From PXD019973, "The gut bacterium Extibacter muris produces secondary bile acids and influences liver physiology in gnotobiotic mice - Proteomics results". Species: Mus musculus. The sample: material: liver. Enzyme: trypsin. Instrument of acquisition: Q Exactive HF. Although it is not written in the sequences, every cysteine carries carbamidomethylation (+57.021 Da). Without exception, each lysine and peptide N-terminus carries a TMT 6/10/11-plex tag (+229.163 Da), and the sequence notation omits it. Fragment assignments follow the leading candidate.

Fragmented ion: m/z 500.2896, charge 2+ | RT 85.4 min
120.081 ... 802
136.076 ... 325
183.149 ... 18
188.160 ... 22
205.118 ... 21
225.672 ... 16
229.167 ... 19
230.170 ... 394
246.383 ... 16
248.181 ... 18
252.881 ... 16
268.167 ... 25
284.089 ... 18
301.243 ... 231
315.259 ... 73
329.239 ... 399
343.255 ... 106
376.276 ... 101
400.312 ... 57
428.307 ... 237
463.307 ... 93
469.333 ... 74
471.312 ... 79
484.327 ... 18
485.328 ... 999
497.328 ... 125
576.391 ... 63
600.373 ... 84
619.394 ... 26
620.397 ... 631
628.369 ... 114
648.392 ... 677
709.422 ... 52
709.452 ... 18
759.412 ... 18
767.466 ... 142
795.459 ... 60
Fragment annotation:
y2 +VS	205.118
b1 +V	329.239
b2 +V	428.307
b3 +G	485.328
b4 +Y	648.392
b5 +F	795.459
a1	301.243
a2	400.312
a4	620.397
a5	767.466
imm(F)	120.081
imm(Y)	136.076
intact tag	230.170
ID: VVGYFVS 90%
Mods: only the fixed ones
Calculated monoisotopic mass: 998.5640 Da
Matched intensity: 80%
Bonds covered: 5 of 6
Source protein: 3-ketoacyl-CoA thiolase, mitochondrial (Acaa2, Q8BWT1)
Location: 279-285
Neutral mass: 998.565 Da
Termini: one end was not made by the enzyme